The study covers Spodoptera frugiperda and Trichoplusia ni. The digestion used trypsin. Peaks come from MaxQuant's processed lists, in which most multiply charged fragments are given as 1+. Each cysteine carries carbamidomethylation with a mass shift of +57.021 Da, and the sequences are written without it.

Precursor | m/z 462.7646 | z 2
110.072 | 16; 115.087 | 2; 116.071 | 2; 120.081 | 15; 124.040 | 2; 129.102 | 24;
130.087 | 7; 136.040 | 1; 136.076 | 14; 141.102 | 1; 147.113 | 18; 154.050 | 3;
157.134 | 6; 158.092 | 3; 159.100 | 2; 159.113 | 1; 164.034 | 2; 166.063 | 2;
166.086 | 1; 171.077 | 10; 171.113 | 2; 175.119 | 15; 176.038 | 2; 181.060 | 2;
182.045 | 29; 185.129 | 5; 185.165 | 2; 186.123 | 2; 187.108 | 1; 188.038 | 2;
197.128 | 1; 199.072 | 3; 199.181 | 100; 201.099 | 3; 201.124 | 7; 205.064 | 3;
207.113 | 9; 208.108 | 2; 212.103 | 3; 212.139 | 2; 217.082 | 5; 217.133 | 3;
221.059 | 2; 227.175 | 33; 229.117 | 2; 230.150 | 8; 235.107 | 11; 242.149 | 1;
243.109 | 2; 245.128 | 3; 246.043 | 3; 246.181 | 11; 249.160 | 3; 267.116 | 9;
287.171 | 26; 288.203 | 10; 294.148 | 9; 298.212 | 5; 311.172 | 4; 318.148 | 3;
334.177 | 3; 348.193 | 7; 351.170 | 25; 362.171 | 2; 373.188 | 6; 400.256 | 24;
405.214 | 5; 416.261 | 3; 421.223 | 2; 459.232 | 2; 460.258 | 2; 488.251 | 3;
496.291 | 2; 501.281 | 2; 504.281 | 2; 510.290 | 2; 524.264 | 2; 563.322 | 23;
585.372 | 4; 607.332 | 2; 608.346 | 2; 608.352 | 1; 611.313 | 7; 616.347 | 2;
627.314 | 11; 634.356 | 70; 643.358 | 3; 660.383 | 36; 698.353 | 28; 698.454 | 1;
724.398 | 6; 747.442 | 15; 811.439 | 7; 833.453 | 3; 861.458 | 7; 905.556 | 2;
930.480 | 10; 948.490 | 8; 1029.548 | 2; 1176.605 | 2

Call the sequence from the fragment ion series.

From precursor m/z 462.7646 and charge 2+, the neutral mass comes to 923.515 Da.

y series, reading in from the C-terminus, initial value water plus a proton (19.018):
y1 147.113: +128.095 = K
y2 294.148: +147.035 = M(+15.99)
y3 351.170: +57.022 = G
y5 627.314: +276.144 = a mass that would fit L/I + Y
y6 698.353: +71.039 = A
y7 811.439: +113.086 = L/I
What remains between the final y ion and the whole peptide (MH+)? 113.08 = L/I

The b-ion series, read from the N-terminus, with a start of 1.007 (one proton):
b2 227.175: +226.168 = perhaps L/I + L/I
b3 298.212: +71.037 = A

What the steps support is LLA(276.144 Da)GM(ox)K; they leave the rest open. L stands for leucine or isoleucine, which have the same mass.

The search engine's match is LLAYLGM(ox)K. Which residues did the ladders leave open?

276.144 = YL (calculated 276.147)
Calculated mass 923.515 Da; observed 923.515 Da.

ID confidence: 0.99
Identified fragments:
129.102,y1-H2O
130.087,y1-NH3
136.076,Imm-Y
147.113,y1
199.181,a2
227.175,b2
230.150,y2-CH4SO
287.171,y3-CH4SO
294.148,y2
298.212,b3
318.148,internal LGM(ox)
334.177,internal YLG
348.193,internal LAY
351.170,y3
400.256,y4-CH4SO
405.214,internal AYLG
563.322,y5-CH4SO
627.314,y5
634.356,y6-CH4SO
698.353,y6
747.442,y7-CH4SO
811.439,y7